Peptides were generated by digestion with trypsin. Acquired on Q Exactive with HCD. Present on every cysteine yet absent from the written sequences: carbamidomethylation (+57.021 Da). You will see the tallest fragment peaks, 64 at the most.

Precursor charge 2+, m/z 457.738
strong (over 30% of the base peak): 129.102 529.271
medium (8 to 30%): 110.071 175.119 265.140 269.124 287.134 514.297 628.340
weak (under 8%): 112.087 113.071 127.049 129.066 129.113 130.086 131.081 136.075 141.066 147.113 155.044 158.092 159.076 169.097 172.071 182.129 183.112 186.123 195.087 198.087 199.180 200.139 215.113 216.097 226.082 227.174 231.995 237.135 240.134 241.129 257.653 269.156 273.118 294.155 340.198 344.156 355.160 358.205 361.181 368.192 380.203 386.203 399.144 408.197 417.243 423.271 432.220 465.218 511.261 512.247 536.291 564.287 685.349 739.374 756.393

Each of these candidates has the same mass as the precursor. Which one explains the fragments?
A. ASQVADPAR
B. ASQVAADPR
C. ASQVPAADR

Candidate C: ASQVPAADR.

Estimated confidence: 99%
What each peak is: immonium R-NH3 at 112.087; immonium R at 129.113; a2 at 131.081; b2-H2O at 141.066; y1-NH3 at 158.092; b2 at 159.076; internal-PA at 169.097; y1 at 175.119; internal-SQ-H2O at 198.087; internal-SQ at 216.097; internal-PAA at 240.134; y5^2+ at 265.140; b3-H2O at 269.124; y2-NH3 at 273.118; b3 at 287.134; y3-NH3 at 344.156; internal-PAAD at 355.160; a4 at 358.205; y3 at 361.181; b4-H2O at 368.192; b4 at 386.203; y4 at 432.220; y5-H2O at 511.261; y5-NH3 at 512.247; y5 at 529.271; y6 at 628.340; y7-NH3 at 739.374; y7 at 756.393